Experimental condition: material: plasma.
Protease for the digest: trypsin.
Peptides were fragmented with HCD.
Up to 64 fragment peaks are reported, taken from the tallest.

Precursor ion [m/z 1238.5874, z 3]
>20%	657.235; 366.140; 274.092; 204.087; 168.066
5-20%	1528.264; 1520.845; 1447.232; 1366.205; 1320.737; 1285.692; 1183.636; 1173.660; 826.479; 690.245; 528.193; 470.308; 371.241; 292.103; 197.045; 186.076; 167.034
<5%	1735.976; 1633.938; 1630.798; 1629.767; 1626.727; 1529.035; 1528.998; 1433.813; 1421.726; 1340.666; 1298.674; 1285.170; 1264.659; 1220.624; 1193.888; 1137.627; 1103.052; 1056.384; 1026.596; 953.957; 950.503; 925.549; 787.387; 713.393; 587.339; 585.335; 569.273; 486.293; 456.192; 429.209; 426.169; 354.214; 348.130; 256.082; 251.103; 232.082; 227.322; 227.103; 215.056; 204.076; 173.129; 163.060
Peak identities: 371.241: y3, 470.308: y4, 585.335: y5, 713.393: y6, 826.479: y7, 925.549: y8, 1026.596: y9, 1173.660: y10, 587.339: y10^2, 1320.737: y11, 1433.813: y12, 1520.845: y13, 1633.938: y14, 429.209: b4, 354.214: y3-NH3, 1220.624: b11-H2O, 168.066: ox HexNAc-2H2O, 186.076: ox HexNAc-H2O, 204.087: ox HexNAc, 274.092: ox NeuAc-H2O, 292.103: ox NeuAc, 366.140: ox HexHexNAc, 528.193: ox Hex2HexNAc, 657.235: ox HexHexNAcNeuAc, 1183.636: Y1^2, 1285.170: Y2^2, 1366.205: Y3^2, 1447.232: Y4^2, 1528.264: Y5^2
First choice: VSN[Glycan:HexNAc3Hex4NeuAc1]QTLSLFFTVLQDVPVR as its M+2 isotope
Match confidence: good, 90%
Mods: an N-glycan of composition HexNAc3Hex4NeuAc1 on N3
Formula: C158H255N29O72
Measured neutral mass: 3712.740 Da (M+2 peak)
Order not fixed by the main ion series: V1-Q4, P17-R19